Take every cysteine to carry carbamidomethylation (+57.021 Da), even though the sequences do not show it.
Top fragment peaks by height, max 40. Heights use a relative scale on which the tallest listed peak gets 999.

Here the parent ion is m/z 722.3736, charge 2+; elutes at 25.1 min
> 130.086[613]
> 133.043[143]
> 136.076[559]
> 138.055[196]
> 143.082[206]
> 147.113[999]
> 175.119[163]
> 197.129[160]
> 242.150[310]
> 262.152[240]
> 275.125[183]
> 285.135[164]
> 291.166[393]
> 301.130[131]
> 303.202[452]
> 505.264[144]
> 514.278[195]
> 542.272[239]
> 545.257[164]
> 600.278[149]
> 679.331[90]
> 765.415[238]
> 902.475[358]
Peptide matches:
  AAVYHHFISDGVK (confidence 0.99)
Modified residues: none
Molecular formula: C67H98N18O18
Bonds covered: 7 of 12
Species: Equus caballus
Observed mass: 1442.733 Da
Residues the ladder does not order: Y4-H5, F7-I8, S9-D10, G11-V12
Explained peaks: 130.086 is y1-NH3, 136.076 is imm Y, 143.082 is b2, 147.113 is y1, 242.150 is b3, 275.125 is internal HH, 285.135 is internal HF, 301.130 is internal YH, 303.202 is y3, 505.264 is y5, 514.278 is a5, 542.272 is b5, 679.331 is b6, 765.415 is y7, 902.475 is y8

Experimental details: The sample material stems from Equus caballus. For digestion, trypsin was used. The instrument was Q Exactive.